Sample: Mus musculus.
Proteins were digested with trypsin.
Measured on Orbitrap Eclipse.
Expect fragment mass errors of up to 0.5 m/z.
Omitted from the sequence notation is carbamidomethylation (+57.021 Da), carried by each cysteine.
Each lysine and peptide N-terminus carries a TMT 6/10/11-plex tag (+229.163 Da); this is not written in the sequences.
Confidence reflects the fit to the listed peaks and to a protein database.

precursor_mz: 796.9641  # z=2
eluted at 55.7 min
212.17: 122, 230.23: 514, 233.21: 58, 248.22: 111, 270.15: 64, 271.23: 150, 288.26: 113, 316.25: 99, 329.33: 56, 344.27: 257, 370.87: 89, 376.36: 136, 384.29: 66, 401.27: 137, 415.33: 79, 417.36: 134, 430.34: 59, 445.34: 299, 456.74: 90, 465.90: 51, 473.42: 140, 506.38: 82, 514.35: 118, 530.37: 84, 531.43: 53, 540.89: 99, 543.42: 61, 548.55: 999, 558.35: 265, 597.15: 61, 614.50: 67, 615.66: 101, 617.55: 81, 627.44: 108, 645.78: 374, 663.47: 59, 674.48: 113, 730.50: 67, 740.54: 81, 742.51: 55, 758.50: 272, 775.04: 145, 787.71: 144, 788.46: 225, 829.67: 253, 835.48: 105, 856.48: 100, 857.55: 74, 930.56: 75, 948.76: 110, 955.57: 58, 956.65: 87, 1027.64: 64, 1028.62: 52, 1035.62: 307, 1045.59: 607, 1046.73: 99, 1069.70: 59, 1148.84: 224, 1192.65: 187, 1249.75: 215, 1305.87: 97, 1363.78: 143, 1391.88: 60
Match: NTLSLATDFIIR 0.99
Modifications: only the fixed ones
Molecular formula: C69[13C]4H122N17[15N]O21
Backbone bonds with an ion: 9 of 11
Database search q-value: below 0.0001
From protein: Pancreatic secretory granule membrane major glycoprotein GP2 (Gp2, Q9D733)
Protein positions: 293-304
Measured neutral mass: 1591.914 Da
Residues whose order the peaks leave open: S4-L5, I11-R12
Fragment annotation: 270.15 (y2-H2O+), 271.23 (y2-NH3+), 288.26 (y2+), 316.25 (a1+), 344.27 (b1+), 384.29 (y3-NH3+), 401.27 (y3+), 417.36 (a2+), 445.34 (b2+), 530.37 (a3+ or y4-H2O+), 548.55 (y4+), 558.35 (b3+), 627.44 (b4-H2O+), 663.47 (y5+), 730.50 (a5+), 740.54 (b5-H2O+), 758.50 (b5+), 829.67 (b6+), 835.48 (y7+), 1027.64 (b8-H2O+), 1035.62 (y9+), 1045.59 (b8+), 1046.73 (b8+ isotope), 1148.84 (y10+), 1192.65 (b9+), 1249.75 (y11+), 1305.87 (b10+)